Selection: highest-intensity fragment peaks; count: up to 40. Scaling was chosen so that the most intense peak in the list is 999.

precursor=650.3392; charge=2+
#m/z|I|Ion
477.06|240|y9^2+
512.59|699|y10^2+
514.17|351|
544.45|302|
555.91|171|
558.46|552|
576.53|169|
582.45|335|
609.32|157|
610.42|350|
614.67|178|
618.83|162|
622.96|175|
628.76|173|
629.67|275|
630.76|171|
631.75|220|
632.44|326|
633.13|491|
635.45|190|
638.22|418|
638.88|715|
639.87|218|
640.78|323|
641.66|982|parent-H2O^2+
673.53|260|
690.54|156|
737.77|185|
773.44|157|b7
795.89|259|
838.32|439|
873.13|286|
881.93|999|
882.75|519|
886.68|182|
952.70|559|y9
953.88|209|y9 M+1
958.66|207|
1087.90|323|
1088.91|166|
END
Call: FEAPEAQLAAPR - 0.90
Calculated monoisotopic mass: 1298.6619 Da
Mass error: +1.5 ppm
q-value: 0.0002
Protein: THO complex subunit 5 (SELMODRAFT_169328, D8RA25)
Position in protein: 534-545
Taxon: Selaginella moellendorffii

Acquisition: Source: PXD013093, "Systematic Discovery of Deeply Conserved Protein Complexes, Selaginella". organism=Selaginella moellendorffii. Experimental condition: run type: fraction series; material: green tissue; extract: native protein extract, size exclusion chromatography; fraction: SEC fraction 03. The digestion used trypsin. Source instrument: Orbitrap Fusion Lumos. Expect fragment mass errors of up to 0.5 m/z.